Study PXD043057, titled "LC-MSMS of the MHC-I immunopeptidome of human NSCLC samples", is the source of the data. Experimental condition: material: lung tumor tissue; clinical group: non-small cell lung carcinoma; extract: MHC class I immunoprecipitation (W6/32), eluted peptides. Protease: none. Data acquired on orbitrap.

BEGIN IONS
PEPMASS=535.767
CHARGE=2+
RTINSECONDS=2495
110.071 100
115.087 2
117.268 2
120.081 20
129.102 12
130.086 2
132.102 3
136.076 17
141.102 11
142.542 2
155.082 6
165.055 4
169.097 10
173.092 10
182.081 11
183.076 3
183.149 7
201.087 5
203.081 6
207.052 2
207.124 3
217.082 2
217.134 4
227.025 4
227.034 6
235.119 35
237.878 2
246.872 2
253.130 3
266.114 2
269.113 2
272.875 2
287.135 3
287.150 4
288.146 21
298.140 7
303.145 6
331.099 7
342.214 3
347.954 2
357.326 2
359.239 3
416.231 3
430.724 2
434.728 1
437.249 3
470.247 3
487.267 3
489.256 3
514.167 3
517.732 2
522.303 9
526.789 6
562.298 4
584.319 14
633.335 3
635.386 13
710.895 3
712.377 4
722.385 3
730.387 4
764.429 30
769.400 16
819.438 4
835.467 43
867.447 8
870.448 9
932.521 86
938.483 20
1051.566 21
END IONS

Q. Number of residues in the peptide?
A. It has 9 residues.

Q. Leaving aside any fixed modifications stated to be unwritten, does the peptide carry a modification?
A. No, nothing to report.

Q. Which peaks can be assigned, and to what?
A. 182.081 is y(1) +Y, 437.249 is y(3) +RV, 584.319 is y(4) +F, 712.377 is y(5) +Q, 769.400 is y(6) +G, 870.448 is y(7) +T, 201.087 is b(2) +EA, 183.076 is b(2)-H2O, 173.092 is a(2), 120.081 is Imm-F, 136.076 is Imm-Y

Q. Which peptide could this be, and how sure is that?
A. EATGQFRVY - confident

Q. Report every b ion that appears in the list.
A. b2.

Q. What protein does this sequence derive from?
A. Cell adhesion molecule CEACAM5 (CEACAM5, P06731), residues 133 to 141.

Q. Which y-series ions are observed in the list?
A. y1, y3, y4, y5, y6 and y7.